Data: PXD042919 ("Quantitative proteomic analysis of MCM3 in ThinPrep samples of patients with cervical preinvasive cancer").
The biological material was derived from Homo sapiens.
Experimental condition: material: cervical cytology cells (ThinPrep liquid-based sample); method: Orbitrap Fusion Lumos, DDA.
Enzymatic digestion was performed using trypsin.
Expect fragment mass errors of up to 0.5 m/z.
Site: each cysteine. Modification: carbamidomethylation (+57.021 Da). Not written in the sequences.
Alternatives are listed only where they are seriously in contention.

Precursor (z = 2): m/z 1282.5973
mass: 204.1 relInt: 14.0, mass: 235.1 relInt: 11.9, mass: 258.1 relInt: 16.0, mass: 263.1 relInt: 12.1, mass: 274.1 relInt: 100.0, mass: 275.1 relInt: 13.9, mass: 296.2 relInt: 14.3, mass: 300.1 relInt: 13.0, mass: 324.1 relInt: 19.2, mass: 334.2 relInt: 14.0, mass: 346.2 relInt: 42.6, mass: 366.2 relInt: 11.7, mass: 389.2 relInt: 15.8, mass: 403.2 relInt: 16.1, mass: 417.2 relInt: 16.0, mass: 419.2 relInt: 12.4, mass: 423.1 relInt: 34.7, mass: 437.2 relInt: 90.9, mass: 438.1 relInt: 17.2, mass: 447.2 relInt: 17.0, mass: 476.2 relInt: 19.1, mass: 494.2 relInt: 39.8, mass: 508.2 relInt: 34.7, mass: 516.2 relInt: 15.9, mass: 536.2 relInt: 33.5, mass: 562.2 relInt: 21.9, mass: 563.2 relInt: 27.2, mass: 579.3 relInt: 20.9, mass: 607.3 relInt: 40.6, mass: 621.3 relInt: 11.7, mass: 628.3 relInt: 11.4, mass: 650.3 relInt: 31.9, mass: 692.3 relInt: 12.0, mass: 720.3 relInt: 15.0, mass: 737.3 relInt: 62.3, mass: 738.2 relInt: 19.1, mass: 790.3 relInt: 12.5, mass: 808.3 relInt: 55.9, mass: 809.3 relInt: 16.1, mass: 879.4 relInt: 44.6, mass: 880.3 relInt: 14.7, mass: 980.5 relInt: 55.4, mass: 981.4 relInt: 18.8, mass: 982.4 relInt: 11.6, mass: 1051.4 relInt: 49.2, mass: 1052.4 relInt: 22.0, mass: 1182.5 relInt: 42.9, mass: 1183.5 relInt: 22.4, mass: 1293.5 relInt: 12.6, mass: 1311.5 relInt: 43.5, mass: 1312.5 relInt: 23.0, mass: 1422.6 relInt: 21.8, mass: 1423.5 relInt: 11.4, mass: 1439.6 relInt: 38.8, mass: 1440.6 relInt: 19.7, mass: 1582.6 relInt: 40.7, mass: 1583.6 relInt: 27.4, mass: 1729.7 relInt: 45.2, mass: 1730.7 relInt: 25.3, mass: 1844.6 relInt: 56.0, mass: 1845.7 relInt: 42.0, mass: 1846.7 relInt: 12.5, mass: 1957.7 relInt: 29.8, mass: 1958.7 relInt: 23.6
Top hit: LCYVALDFE[+14.0157]QEMATAASSSSLEK
Posterior probability: 0.90
Close rivals: n/a
Matched intensity: 79% | Bonds covered: 19 of 22
Matched peaks:
y3	389.2
y4	476.2
y5	563.2
y6	650.3
y7	737.3
y8	808.3
y9	879.4
y10	980.5
y11	1051.4
y12	1182.5
y13	1311.5
y14	1439.6
y15	1582.6
y16	1729.7
y17	1844.6
y18	1957.7
b2	274.1
b3	437.2
b4	536.2
b5	607.3
b6	720.3
b8	982.4
y2-H2O	258.1
y8-H2O	790.3
y13-H2O	1293.5
y14-NH3	1422.6
b3-H2O	419.2
a4	508.2
a5	579.3
a6	692.3
b3 isotope	438.1
y7 isotope	738.2
y8 isotope	809.3
y9 isotope	880.3
y10 isotope	981.4
y11 isotope	1052.4
y12 isotope	1183.5
y13 isotope	1312.5
y14-NH3 isotope	1423.5
y14 isotope	1440.6
y15 isotope	1583.6
y16 isotope	1730.7
y17 isotope	1845.7
y18 isotope	1958.7